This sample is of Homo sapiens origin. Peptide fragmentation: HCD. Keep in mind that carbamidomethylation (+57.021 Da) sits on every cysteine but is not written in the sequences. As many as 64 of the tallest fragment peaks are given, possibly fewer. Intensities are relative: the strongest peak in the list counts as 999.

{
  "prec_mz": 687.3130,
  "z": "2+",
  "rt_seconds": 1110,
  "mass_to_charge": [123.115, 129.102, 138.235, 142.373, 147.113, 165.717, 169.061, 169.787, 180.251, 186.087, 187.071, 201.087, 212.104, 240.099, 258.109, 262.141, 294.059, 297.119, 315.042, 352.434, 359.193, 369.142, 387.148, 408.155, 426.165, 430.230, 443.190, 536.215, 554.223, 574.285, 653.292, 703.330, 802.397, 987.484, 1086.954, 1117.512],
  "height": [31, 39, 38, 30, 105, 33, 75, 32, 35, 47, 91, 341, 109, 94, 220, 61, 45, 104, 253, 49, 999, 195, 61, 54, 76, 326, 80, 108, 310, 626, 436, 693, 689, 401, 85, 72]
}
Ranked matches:
- EGAEGQVEGSAPDK, near certain
Mods: none | Elemental formula: C55H88N16O25 | Theoretical neutral mass: 1372.6107 Da | Error: +0.6 ppm | Intensity explained: 84% | Cleavages seen: 10 of 13 | Measured neutral mass: 1372.611 Da
Fragment matches: y1-18 129.102, y1 147.113, b2-18 169.061, internal GQ 186.087, b2 187.071, internal AE 201.087, b3-18 240.099, b3 258.109, y2 262.141, y3 359.193, b4-18 369.142, b4 387.148, b5-18 426.165, y4 430.230, b6-18 554.223, y6 574.285, b7-18 653.292, y7 703.330, y8 802.397, y10 987.484